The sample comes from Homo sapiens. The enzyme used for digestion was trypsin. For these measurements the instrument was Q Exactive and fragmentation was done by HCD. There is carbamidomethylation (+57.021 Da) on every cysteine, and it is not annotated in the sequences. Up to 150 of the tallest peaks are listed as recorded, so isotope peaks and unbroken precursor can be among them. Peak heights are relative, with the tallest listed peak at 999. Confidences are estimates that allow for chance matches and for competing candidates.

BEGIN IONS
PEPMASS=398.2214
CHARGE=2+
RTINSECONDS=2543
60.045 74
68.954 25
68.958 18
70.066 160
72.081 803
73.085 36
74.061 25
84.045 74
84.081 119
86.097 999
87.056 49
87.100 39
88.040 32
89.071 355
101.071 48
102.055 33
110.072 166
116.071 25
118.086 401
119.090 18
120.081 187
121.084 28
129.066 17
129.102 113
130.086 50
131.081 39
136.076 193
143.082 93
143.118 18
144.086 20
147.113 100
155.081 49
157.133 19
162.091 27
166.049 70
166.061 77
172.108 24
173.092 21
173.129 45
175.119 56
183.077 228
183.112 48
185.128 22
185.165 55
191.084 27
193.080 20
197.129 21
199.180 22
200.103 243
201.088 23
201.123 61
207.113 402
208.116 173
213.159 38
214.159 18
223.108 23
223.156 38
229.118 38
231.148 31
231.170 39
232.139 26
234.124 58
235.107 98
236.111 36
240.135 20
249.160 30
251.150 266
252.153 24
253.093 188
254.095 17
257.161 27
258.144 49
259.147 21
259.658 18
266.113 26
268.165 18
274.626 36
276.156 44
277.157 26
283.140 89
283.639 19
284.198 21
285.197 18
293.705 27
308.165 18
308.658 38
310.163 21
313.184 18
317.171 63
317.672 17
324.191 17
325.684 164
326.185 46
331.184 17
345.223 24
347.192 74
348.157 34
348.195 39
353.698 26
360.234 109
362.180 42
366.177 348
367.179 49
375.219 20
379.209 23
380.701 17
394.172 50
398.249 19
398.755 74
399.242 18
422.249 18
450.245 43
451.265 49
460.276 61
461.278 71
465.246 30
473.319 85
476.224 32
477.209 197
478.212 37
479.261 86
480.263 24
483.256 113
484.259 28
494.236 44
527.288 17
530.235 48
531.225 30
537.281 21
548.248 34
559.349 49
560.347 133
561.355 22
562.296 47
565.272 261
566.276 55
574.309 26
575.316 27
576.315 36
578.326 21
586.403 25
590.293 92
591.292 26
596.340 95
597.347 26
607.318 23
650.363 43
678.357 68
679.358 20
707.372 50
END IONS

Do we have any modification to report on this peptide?
No, none to report.

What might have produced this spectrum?
AQIHDLV (0.90)

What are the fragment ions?
Imm-L/I = 86.097; Imm-V = 72.081; y1 = 118.086; internal-IHD = 366.177; b5 = 565.272; b2 = 200.103; b2-NH3 = 183.077; Imm-H = 110.072; y4 = 483.256; y5 = 596.340; b5^2+ = 283.140; internal-IHDL = 479.261; Imm-Q-NH3 = 84.045; b6 = 678.357; b5 iso1 = 566.276; y6-NH3 = 707.372; internal-IHD iso1 = 367.179; Imm-Q = 101.071; internal-QIHD = 494.236; a6 = 650.363; b4 = 450.245; Imm-L/I iso1 = 87.100; y2 = 231.170; y2-H2O = 213.159; b5-NH3^2+ = 274.626; Imm-V iso1 = 73.085; b5-NH3 = 548.248; Imm-D = 88.040; y4-H2O = 465.246; y4 iso1 = 484.259; y5 iso1 = 597.347; y6-H2O^2+ = 353.698; a2 = 172.108; internal-IHDL iso1 = 480.263; internal-QIH = 379.209; a5 = 537.281; y5-H2O = 578.326; b6 iso1 = 679.358; b5^2+ iso1 = 283.639; a4 = 422.249; b3 = 313.184; y1 iso1 = 119.090